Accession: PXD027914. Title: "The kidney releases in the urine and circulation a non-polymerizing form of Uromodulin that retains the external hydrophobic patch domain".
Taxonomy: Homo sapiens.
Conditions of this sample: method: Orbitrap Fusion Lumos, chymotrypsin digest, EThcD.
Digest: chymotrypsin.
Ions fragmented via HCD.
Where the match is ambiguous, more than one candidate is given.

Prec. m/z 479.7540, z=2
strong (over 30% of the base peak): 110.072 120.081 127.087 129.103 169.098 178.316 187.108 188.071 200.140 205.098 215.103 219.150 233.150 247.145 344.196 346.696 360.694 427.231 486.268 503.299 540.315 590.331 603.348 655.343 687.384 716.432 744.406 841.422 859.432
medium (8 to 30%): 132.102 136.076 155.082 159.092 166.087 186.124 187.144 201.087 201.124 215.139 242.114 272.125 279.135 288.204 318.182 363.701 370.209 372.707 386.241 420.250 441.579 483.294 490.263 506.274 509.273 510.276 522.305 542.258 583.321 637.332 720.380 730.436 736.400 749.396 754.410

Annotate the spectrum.
205.098 = y1 +W | 318.182 = y2 +L | 503.299 = y4 +GK | 590.331 = y5 +S | 687.384 = y6 +P | 344.196 = y6²⁺ | 744.406 = y7 +G | 372.707 = y7²⁺ | 859.432 = y8 +D | 215.103 = b2 +VD | 272.125 = b3 +G | 754.410 = b8 | 486.268 = y4-NH3 | 363.701 = y7-H2O²⁺ | 841.422 = y8-H2O | 736.400 = b8-H2O | 187.108 = a2 | 242.114 = internal-GPS | 370.209 = internal-PSGK | 386.241 = internal-SGKL | 483.294 = internal-PSGKL | 159.092 = immonium W

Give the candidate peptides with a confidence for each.
VDGPSGKLW (99%)

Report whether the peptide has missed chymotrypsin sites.
1 missed, following L8.

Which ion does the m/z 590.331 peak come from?
The annotation at m/z 590.331 is y5, which stands for the last 5 residues (SGKLW), charge 1+.